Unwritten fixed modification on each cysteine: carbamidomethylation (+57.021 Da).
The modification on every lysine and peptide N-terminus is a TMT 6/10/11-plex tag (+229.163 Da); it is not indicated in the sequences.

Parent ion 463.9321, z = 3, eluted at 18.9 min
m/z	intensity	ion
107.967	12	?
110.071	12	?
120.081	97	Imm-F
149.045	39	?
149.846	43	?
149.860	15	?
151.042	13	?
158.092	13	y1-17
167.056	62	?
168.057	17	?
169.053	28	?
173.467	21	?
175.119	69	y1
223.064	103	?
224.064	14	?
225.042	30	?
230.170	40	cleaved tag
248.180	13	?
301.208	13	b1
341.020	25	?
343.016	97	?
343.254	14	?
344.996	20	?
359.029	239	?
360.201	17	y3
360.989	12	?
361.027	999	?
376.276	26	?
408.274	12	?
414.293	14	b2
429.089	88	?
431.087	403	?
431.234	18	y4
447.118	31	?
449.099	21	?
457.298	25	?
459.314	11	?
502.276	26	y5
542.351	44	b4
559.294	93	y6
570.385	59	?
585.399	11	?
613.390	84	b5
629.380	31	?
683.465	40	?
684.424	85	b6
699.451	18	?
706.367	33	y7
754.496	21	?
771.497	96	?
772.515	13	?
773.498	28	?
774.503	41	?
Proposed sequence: ALAGAAFGAAGQR
Assignment confidence: almost certain
PTMs: only the fixed ones
Chemical formula: C58[13C]4H101N18[15N]O17
Calculated mass: 1388.7727 Da
Mass error: +1.2 ppm
Intensity explained: 19%
Cleavages seen: 10 of 12
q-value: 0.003
From protein: methylmalonate-semialdehyde dehydrogenase (CoA acylating) (CHLRE_16g675650v5, A8J3L9)
Species: Chlamydomonas reinhardtii
Measured neutral mass: 1388.774 Da

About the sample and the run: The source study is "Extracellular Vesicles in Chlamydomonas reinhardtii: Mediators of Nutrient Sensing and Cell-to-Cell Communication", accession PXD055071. Sample origin: Chlamydomonas reinhardtii. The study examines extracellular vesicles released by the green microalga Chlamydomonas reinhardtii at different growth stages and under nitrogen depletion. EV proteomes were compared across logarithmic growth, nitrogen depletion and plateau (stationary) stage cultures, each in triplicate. Sample conditions: material: extracellular vesicles from culture medium. The digestion used trypsin. Acquired on Orbitrap Fusion with HCD.